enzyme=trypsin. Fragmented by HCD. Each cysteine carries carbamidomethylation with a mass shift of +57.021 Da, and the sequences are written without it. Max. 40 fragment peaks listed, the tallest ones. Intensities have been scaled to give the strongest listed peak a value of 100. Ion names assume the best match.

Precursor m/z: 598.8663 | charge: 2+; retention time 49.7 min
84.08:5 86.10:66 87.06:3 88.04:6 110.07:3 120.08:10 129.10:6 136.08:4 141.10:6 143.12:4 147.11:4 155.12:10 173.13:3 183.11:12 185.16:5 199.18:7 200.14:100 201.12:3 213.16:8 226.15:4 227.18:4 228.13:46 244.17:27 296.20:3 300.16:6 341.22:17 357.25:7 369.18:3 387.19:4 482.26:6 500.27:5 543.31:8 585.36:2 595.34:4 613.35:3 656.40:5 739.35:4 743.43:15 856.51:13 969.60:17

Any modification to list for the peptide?
No.

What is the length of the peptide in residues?
It contains 11 residues.

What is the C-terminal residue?
K, lysine.

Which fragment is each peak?
y1 +K	147.11
y2 +P	244.17
y3 +L	357.25
y5 +GE	543.31
y6 +I	656.40
y7 +S	743.43
y8 +L	856.51
y9 +L	969.60
b2 +NI	228.13
b3 +L	341.22
y1-H2O	129.10
y2-H2O	226.15
a1	87.06
a2	200.14
internal LS-CO	173.13
internal LS-H2O	183.11
internal IL-CO	199.18
internal LS	201.12
internal IL	227.18
internal IGE	300.16
internal SIGE	387.19
immonium K-NH3	84.08
immonium L/I	86.10

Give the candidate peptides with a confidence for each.
NILLSIGELPK
Assignment confidence: 0.99
Could also be: none